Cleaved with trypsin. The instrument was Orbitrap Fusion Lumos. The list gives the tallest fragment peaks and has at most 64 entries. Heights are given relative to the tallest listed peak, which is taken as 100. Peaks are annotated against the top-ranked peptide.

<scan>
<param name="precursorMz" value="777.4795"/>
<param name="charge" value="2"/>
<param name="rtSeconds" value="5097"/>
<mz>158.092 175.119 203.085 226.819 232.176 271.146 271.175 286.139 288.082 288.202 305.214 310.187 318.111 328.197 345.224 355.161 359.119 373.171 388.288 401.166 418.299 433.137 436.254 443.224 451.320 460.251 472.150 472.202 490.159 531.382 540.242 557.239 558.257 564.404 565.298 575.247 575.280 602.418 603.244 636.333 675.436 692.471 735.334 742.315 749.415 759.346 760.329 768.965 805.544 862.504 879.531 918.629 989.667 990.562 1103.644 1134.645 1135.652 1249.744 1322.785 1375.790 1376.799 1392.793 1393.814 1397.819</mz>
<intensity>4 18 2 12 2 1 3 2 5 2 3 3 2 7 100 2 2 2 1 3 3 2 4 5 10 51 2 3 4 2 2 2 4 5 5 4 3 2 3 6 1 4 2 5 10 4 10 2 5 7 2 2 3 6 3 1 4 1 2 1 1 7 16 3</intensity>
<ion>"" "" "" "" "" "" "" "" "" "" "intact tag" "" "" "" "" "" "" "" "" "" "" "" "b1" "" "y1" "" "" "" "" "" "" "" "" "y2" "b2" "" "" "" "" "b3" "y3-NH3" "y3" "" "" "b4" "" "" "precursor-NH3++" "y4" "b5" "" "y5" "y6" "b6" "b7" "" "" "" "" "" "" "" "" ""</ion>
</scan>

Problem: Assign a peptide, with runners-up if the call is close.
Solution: [TMTpro]-MEALLQLK[TMTpro]
Estimated confidence: confident

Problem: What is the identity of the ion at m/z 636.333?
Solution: For m/z 636.333, the assignment is b3: the first 3 residues (MEA), charge 1+.

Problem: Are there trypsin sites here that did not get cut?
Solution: No.

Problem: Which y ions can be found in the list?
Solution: y1, y2, y3, y4, y5 and y6.